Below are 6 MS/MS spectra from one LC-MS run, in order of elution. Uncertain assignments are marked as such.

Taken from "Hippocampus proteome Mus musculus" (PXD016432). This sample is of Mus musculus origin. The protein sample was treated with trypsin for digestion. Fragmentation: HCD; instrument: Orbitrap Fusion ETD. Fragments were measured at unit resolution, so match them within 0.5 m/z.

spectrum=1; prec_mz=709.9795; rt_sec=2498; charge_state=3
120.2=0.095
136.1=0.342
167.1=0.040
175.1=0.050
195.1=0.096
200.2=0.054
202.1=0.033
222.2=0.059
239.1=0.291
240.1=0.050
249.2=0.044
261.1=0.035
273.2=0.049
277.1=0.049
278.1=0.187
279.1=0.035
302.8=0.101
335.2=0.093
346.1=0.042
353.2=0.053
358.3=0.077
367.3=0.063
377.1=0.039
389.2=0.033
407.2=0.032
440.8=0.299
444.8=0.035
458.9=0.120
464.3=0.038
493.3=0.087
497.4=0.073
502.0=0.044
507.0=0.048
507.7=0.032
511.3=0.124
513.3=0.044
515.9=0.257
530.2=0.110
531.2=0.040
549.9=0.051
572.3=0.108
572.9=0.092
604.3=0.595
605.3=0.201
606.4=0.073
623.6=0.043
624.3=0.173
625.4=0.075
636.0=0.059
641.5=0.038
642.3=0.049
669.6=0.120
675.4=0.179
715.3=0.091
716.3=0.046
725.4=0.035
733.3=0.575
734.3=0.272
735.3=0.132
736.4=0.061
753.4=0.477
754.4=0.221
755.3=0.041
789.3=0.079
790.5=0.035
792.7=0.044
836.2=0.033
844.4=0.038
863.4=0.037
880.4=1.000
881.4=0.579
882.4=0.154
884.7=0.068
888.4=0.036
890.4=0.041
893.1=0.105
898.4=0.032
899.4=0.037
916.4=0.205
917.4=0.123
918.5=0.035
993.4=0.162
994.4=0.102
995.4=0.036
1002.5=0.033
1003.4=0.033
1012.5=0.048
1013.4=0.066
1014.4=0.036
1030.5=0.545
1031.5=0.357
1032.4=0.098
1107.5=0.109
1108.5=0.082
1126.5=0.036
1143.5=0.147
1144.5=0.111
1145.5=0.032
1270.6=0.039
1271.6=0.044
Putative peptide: THNSALEYNIFEGM(+57.02)EC(+57.02)R [medium, 65%] / THNSALEYNIFE(+57.02)GMEC(+57.02)R [very low, 5%]
Fragment annotation for the leading candidate: 175.1 = y1, 335.2 = y2, 464.3 = y3, 549.9 = y8^2, 239.1 = b2, 353.2 = b3, 511.3 = b5, 624.3 = b6, 753.4 = b7, 916.4 = b8, 458.9 = b8^2, 1030.5 = b9, 515.9 = b9^2, 1143.5 = b10, 572.3 = b10^2, 898.4 = b8-18, 899.4 = b8-17, 1012.5 = b9-18, 1126.5 = b10-17, 493.3 = y7^2 or b5-18, 136.1 = imm. Y, 625.4 = b6+i, 754.4 = b7+i, 917.4 = b8+i, 1031.5 = b9+i, 1144.5 = b10+i

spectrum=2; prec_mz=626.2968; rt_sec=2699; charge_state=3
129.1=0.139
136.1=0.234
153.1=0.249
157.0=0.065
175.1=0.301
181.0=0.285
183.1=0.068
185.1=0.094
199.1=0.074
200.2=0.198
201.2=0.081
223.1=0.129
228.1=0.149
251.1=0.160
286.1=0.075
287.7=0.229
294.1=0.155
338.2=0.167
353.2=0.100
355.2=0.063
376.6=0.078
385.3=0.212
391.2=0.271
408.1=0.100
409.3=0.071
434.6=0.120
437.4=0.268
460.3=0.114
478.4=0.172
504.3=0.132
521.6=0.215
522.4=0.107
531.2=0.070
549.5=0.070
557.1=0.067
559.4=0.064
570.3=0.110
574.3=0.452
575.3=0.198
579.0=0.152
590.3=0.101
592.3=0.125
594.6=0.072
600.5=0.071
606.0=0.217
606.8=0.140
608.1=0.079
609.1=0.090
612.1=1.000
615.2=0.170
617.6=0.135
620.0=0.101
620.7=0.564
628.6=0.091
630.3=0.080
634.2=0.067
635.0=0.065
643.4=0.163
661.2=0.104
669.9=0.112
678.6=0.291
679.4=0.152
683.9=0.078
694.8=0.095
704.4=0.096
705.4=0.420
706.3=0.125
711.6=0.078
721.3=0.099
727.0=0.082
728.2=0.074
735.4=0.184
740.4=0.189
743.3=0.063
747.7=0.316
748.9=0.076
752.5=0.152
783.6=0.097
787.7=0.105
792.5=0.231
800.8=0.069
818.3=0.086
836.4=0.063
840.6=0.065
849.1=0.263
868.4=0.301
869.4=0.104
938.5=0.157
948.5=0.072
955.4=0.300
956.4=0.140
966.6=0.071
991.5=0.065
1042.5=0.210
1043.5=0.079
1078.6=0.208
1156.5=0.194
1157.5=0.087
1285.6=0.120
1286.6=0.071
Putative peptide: (+43.01)-HLNLAENSSYMHVYR [fairly high, 85%]
Fragment annotation: 175.1 = y1, 338.2 = y2, 437.4 = y3, 574.3 = y4, 705.4 = y5, 353.2 = y5^2, 868.4 = y6, 955.4 = y7, 478.4 = y7^2, 1042.5 = y8, 521.6 = y8^2, 1156.5 = y9, 579.0 = y9^2, 1285.6 = y10, 735.4 = y12^2, 792.5 = y13^2, 849.1 = y14^2, 181.0 = b1, 294.1 = b2, 592.3 = b5, 157.0 = y1-18, 391.2 = b3-17, 704.4 = b6-17, 409.3 = b7-18^2, 991.5 = b9-18, 153.1 = a1, 287.7 = y4^2 or b5-18^2, 643.4 = y10^2 or b11-18^2, 721.3 = b6 or b12^2, 136.1 = imm. Y, 575.3 = y4+i, 706.3 = y5+i, 869.4 = y6+i, 956.4 = y7+i, 1043.5 = y8+i, 1157.5 = y9+i, 1286.6 = y10+i

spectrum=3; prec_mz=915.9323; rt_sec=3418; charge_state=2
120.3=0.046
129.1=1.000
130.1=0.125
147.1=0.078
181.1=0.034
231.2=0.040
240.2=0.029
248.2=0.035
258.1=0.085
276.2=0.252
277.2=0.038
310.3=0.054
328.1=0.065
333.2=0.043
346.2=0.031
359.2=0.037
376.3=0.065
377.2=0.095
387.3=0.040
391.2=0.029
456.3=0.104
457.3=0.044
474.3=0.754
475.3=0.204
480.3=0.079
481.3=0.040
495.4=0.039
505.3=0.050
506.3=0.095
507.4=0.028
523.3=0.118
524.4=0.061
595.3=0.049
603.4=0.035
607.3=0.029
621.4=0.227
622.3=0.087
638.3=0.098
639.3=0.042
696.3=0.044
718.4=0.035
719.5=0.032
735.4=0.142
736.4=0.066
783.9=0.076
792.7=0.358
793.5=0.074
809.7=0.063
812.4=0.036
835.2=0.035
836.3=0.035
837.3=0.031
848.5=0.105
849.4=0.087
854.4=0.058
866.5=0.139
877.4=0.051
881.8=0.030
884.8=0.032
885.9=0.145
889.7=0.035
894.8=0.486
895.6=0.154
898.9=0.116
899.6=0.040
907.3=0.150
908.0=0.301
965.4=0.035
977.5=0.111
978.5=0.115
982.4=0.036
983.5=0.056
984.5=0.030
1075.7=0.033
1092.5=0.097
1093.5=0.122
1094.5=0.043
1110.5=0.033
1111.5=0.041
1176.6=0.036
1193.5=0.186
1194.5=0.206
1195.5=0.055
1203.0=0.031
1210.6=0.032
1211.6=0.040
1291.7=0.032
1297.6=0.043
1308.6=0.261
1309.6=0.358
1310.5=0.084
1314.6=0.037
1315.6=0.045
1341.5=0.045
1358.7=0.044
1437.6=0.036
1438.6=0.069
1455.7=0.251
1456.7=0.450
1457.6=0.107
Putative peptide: (+43.01)-GFKFDTDELNFPTEK [medium, 80%]
Fragment annotation: 147.1 = y1, 276.2 = y2, 377.2 = y3, 474.3 = y4, 621.4 = y5, 735.4 = y6, 848.5 = y7, 977.5 = y8, 1092.5 = y9, 1308.6 = y11, 1455.7 = y12, 792.7 = y13^2, 248.2 = b2, 376.3 = b3, 523.3 = b4, 638.3 = b5, 854.4 = b7, 983.5 = b8, 1210.6 = b10, 129.1 = y1-18, 258.1 = y2-18, 456.3 = y4-18, 603.4 = y5-18, 718.4 = y6-17, 1176.6 = y10-17, 1291.7 = y11-17, 1438.6 = y12-17, 505.3 = b4-18, 506.3 = b4-17, 965.4 = b8-18, 495.4 = a4, 1193.5 = y10 or b10-17, 907.3 = precursor-18^2, 475.3 = y4+i, 507.4 = b4-17+i, 622.3 = y5+i, 639.3 = b5+i, 736.4 = y6+i, 984.5 = b8+i

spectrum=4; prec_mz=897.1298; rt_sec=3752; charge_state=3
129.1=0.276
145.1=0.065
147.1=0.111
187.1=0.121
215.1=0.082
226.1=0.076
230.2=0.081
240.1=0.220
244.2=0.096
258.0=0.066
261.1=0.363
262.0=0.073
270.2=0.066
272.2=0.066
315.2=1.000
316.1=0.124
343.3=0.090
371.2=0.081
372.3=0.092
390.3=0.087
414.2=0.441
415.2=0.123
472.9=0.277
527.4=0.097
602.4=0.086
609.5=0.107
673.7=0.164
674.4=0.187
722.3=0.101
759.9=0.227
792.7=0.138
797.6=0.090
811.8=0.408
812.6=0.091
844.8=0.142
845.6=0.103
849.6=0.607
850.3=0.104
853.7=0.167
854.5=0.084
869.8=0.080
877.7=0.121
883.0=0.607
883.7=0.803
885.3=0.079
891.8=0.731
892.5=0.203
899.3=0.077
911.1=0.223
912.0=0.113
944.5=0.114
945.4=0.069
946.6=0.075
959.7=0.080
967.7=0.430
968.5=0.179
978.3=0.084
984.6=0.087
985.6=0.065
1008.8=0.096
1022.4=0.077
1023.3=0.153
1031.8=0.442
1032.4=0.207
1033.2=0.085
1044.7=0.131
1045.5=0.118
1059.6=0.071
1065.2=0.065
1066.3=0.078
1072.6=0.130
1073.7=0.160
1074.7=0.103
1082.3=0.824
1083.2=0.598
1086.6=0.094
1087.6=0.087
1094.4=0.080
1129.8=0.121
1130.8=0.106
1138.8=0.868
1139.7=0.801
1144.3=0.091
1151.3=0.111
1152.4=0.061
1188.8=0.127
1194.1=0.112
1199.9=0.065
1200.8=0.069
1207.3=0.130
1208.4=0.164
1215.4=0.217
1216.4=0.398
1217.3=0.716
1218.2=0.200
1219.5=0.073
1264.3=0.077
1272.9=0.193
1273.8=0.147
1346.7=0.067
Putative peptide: (+43.01)-TIGVITKLDLMDEGTDARDVLENK [fairly high, 90%]
Fragment annotation: 147.1 = y1, 261.1 = y2, 390.3 = y3, 602.4 = y5, 944.5 = y8, 472.9 = y8^2, 1059.6 = y9, 609.5 = y11^2, 1346.7 = y12, 673.7 = y12^2, 853.7 = y15^2, 911.1 = y16^2, 967.7 = y17^2, 1031.8 = y18^2, 1082.3 = y19^2, 1138.8 = y20^2, 792.7 = y21^3, 1216.4 = y22^2, 811.8 = y22^3, 849.6 = y23^3, 145.1 = b1, 258.0 = b2, 315.2 = b3, 414.2 = b4, 527.4 = b5, 984.6 = b9, 1044.7 = b19^2, 1094.4 = b20^2, 1215.4 = b22^2, 129.1 = y1-18, 244.2 = y2-17, 1264.3 = y23-18^2, 240.1 = b2-18, 230.2 = a2, 415.2 = b4+i, 945.4 = y8+i, 985.6 = b9+i

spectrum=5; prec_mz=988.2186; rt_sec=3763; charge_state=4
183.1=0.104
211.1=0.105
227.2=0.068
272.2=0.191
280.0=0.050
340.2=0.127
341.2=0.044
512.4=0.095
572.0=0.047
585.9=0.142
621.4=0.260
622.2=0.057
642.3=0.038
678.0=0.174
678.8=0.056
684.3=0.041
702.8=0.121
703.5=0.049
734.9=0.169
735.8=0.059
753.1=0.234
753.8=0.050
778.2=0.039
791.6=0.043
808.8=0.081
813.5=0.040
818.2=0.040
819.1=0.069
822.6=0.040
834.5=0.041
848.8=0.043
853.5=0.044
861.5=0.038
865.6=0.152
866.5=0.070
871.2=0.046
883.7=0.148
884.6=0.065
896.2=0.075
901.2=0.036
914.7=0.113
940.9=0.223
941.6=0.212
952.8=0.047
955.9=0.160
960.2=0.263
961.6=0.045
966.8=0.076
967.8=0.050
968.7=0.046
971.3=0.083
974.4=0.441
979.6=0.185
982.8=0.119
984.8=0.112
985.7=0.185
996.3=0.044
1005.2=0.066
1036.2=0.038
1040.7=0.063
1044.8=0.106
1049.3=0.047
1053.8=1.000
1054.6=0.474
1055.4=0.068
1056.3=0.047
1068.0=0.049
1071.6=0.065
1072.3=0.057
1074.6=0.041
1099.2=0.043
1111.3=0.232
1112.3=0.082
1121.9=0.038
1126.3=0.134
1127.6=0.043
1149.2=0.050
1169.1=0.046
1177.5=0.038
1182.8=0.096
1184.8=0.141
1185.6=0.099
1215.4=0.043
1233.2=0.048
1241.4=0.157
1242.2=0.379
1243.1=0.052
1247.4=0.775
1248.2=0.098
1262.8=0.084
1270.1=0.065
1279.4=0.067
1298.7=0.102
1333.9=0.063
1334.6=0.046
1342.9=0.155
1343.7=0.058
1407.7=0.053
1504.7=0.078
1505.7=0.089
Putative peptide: IPPNFEVSHDFAINFDPEN(+0.98)PEC(+57.02)EEISGVIASYRR [low, 45%] / IPPNFEVSHDFAIN(+0.98)FDPENPEC(+57.02)EEISGVIASYRR [very low, 20%] / IPPNFEVSHDFAINFDPENPEC(+57.02)EEISGVIASYRR with an M+1 precursor [very low, 15%]
Fragment annotation for the leading candidate: 883.7 = y15^2, 940.9 = y16^2, 1053.8 = y18^2, 1242.2 = y21^2, 1298.7 = y22^2, 1407.7 = y24^2, 1247.4 = y32^3, 211.1 = b2, 642.3 = b11^2, 678.0 = b12^2, 183.1 = a2, 971.3 = b17^2 or y25-18^3

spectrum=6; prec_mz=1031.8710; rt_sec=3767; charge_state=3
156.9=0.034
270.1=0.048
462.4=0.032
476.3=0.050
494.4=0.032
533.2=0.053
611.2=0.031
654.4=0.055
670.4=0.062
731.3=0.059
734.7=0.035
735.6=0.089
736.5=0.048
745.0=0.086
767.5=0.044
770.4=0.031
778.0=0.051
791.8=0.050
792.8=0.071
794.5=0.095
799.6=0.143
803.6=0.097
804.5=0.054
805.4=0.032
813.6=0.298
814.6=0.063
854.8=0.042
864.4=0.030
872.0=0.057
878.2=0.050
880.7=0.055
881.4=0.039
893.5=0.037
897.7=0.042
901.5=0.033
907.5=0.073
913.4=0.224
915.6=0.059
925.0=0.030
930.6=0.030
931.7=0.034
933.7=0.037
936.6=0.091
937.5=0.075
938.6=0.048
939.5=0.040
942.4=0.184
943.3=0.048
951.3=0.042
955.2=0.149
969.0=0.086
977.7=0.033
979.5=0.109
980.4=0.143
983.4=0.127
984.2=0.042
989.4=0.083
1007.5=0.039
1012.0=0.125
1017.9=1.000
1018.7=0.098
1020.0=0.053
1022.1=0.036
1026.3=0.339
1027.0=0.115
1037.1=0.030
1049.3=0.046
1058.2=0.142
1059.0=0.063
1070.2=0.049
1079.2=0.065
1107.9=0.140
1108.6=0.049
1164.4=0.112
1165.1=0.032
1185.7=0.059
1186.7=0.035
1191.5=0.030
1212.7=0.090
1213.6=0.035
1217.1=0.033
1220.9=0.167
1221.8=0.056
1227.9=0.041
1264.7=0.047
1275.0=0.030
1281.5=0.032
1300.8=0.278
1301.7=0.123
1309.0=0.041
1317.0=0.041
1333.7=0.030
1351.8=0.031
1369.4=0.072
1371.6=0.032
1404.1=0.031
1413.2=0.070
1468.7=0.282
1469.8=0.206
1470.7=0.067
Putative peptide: (+43.01)-LLSHC(+57.02)LLVTLASHHPADFTPAVHASLDK [medium, 65%]
Fragment annotation: 462.4 = y4, 533.2 = y5, 670.4 = y6, 1185.7 = y11, 1371.6 = y13, 1468.7 = y14, 803.6 = y15^2, 872.0 = y16^2, 915.6 = y17^2, 1007.5 = y19^2, 1058.2 = y20^2, 1107.9 = y21^2, 1164.4 = y22^2, 1220.9 = y23^2, 1369.4 = y25^2, 913.4 = y25^3, 270.1 = b2, 494.4 = b4, 654.4 = b5, 767.5 = b6, 880.7 = b7, 979.5 = b8, 1264.7 = b11, 1351.8 = b12, 745.0 = b13^2, 813.6 = b14^2, 897.7 = b16^2, 955.2 = b17^2, 1079.2 = b19^2, 1212.7 = b22^2, 983.4 = b27^3, 794.5 = y15-18^2, 476.3 = b4-18, 1333.7 = b12-18, 1300.8 = y24^2 or y12, 1026.3 = precursor-18^3, 1186.7 = y11+i, 1469.8 = y14+i